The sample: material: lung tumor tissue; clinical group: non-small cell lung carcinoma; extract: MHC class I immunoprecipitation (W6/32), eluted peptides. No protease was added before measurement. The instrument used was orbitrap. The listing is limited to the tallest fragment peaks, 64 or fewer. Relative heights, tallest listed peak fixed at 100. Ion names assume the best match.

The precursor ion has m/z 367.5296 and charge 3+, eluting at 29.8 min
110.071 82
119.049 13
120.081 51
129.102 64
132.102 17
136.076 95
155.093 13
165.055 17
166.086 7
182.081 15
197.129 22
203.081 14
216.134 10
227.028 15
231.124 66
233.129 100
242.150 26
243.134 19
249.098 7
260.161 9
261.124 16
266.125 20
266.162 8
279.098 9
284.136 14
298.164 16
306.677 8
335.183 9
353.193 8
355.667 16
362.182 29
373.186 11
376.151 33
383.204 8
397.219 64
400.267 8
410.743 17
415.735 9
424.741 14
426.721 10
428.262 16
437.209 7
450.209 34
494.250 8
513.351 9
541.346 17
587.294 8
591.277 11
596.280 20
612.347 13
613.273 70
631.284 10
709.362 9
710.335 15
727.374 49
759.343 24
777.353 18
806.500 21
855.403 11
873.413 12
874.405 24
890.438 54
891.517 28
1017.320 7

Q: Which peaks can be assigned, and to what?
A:
  110.071 H immonium
  132.102 y1
  136.076 Y immonium
  242.150 y2-H2O
  243.134 y2-NH3
  260.161 y2
  298.164 y5-NH3^2
  306.677 y5^2
  335.183 internal SKH-H2O
  353.193 internal SKH
  376.151 internal PYD
  397.219 y3
  437.209 y7-NH3^2
  494.250 y8^2
  591.277 internal PYDSK
  612.347 y5
  709.362 y6-H2O
  727.374 y6
  873.413 y7-NH3
  890.438 y7

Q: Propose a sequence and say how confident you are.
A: LPYDSKHQI
Estimated confidence: 0.99
Could also be: n/a

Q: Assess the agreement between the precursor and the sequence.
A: Against the calculated m/z of 367.5293, the error is +0.7 ppm.